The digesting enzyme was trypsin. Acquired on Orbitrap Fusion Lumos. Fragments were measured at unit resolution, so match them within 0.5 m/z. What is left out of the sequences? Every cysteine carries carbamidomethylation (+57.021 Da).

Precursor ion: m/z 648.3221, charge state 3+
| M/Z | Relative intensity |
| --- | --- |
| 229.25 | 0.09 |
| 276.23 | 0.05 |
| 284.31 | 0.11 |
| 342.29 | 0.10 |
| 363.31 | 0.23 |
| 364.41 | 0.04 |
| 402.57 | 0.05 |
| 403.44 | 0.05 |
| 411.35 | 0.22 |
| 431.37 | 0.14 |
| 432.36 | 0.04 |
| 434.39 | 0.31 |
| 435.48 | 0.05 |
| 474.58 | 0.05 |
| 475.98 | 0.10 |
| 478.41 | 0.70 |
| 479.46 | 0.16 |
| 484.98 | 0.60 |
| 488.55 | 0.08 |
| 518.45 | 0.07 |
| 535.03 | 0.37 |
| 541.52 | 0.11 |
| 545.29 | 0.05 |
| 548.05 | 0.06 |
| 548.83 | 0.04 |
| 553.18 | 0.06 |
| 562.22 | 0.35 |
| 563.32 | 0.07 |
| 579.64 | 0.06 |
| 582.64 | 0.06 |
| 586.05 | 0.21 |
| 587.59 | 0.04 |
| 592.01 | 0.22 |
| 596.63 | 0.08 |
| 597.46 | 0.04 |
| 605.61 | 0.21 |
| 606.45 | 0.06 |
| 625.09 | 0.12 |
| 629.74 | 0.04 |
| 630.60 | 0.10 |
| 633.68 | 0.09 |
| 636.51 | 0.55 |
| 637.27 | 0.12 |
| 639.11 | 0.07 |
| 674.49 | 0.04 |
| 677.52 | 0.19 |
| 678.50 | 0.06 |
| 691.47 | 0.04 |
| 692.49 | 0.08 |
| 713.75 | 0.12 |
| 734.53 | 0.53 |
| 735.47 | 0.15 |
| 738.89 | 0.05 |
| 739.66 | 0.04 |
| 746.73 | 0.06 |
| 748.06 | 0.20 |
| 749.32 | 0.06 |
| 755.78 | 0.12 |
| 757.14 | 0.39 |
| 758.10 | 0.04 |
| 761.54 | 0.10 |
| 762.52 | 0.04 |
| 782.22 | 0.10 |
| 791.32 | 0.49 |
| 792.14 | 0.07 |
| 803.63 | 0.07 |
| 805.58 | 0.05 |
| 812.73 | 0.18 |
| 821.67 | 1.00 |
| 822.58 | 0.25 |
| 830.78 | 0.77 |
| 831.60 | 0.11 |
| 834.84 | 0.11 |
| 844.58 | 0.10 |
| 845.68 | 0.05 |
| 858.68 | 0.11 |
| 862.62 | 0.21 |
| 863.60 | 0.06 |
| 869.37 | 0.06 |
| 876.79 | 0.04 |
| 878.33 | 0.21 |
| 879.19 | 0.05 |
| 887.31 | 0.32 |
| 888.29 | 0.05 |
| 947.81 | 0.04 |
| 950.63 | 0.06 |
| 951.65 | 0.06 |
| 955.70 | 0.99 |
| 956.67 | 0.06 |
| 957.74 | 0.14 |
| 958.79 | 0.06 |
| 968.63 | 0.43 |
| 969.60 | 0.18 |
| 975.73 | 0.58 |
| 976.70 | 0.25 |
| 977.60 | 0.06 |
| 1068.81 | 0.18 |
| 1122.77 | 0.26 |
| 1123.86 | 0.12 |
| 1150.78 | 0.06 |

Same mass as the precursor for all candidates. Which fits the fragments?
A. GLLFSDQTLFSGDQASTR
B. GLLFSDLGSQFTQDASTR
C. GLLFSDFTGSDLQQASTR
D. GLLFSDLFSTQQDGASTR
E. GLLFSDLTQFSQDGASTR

A - GLLFSDQTLFSGDQASTR.

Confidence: 99%
Fragment annotation: {"y_3": 363.31, "y_4": 434.39, "y_6": 677.52, "y_7": 734.53, "y_8": 821.67, "y_8++": 411.35, "y_9": 968.63, "y_9++": 484.98, "y_10++": 541.52, "y_11++": 592.01, "y_13++": 713.75, "y_14++": 757.14, "y_15++": 830.78, "y_16++": 887.31, "b_3": 284.31, "b_4": 431.37, "b_5": 518.45, "b_7": 761.54, "b_8": 862.62, "b_9": 975.73, "b_9++": 488.55, "b_10": 1122.77, "b_10++": 562.22, "b_11++": 605.61, "b_13++": 691.47, "b_14++": 755.78, "b_15++": 791.32, "b_16++": 834.84, "y_8-H2O": 803.63, "y_9-H2O": 950.63, "y_9-H2O++": 475.98, "y_14-H2O++": 748.06, "b_8-H2O": 844.58, "b_11-H2O++": 596.63, "b_12-H2O++": 625.09, "b_15-H2O++": 782.22, "a_4": 403.44, "y_3 13C": 364.41, "b_4 13C": 432.36, "y_4 13C": 435.48, "y_6 13C": 678.50, "y_7 13C": 735.47, "b_7 13C": 762.52, "y_8 13C": 822.58, "b_8-H2O 13C": 845.68, "b_8 13C": 863.60, "y_9 13C": 969.60, "b_9 13C": 976.70, "b_10 13C": 1123.86}